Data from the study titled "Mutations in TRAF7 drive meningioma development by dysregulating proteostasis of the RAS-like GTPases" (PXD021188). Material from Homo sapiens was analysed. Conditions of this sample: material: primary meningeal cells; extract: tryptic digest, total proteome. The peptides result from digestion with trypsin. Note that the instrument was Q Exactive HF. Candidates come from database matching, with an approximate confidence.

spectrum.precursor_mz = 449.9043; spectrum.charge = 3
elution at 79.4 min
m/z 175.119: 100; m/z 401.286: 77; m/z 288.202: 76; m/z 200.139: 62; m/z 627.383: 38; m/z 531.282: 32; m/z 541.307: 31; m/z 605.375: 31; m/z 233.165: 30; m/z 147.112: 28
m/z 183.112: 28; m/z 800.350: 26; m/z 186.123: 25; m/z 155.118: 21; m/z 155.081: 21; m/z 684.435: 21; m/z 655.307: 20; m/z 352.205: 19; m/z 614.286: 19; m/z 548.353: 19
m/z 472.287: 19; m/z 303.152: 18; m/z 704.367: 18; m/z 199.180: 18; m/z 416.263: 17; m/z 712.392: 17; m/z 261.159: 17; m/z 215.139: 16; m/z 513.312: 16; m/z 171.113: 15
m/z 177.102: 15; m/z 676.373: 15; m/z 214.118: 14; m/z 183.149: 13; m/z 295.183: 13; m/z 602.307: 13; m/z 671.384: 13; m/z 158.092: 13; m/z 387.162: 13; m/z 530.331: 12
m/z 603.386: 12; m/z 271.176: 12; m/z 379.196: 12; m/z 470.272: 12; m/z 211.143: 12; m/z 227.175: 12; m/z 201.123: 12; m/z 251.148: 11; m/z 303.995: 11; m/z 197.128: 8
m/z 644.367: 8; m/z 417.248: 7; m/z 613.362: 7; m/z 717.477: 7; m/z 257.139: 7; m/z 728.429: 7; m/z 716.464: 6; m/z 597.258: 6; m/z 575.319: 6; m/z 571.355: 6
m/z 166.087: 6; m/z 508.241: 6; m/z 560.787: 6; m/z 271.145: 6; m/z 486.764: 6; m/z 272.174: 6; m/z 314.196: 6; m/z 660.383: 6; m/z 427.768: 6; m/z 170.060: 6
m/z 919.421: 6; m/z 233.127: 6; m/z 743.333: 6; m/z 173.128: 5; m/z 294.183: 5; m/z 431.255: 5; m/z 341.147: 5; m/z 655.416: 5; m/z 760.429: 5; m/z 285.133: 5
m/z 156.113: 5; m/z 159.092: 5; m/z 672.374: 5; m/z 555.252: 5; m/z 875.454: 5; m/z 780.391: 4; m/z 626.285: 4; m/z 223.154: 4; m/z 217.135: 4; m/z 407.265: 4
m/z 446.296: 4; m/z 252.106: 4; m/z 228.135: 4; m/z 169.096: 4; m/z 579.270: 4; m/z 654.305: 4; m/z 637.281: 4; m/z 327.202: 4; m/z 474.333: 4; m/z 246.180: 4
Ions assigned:
175.119: y1
288.202: y2
401.286: y3
548.353: y4
605.375: y5
560.787: y9^2+
228.135: b2
614.286: b5
743.333: b6
800.350: b7
158.092: y1-NH3
271.176: y2-NH3
597.258: b5-NH3
200.139: a2
387.162: internal-RDD
Leading candidate: NIRDDEGFIIR
Conf.: very high, 99%
Precursor mass error: -2.4 ppm | Backbone bonds with an ion: 7 of 10 | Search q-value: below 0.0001 | Protein match: Unconventional myosin-VI (MYO6, Q9UM54) | Residues: 570-580 | Taxon: Homo sapiens | Order not fixed by the main ion series: N1-I2, R3-D5